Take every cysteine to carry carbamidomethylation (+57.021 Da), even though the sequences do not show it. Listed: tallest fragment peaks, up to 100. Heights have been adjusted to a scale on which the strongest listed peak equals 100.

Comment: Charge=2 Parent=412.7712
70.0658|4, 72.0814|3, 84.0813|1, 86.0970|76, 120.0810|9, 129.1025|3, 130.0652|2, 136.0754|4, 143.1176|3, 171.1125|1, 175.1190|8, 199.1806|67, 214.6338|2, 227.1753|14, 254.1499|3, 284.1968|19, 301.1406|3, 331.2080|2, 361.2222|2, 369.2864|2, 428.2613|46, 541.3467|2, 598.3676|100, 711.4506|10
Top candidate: LIGLPGVR
Conf.: very high, 99%
Error: -0.2 ppm | Cleavages seen: 6 of 7 | Protein match: Glycogen debranching enzyme (SMACR_01428, A0A8S8ZXT7) | Protein's organism: Sordaria macrospora | Measured neutral mass: 823.528 Da
Matched peaks: 598.3676 = y6; 86.0970 = imm L/I; 199.1806 = a2; 428.2613 = y4; 284.1968 = b3; 227.1753 = b2; 711.4506 = y7; 175.1190 = y1; 70.0658 = imm P; 72.0814 = imm V; 254.1499 = int PGV; 143.1176 = int IG-CO; 541.3467 = y5; 214.6338 = y4^2+; 331.2080 = y3; 171.1125 = int IG

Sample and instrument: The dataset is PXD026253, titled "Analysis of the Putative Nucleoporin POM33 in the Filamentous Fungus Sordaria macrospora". Taxon: Sordaria macrospora. Sample conditions: material: mycelium; medium: biomalt maize medium (BMM), liquid; time: 3 days growth; extract: anti-TagRFP-T pulldown, in-gel tryptic digest. The protease used was trypsin. Which instrument? Q Exactive HF. Processing: isotope clusters collapsed and converted to charge 1; other peaks left as measured.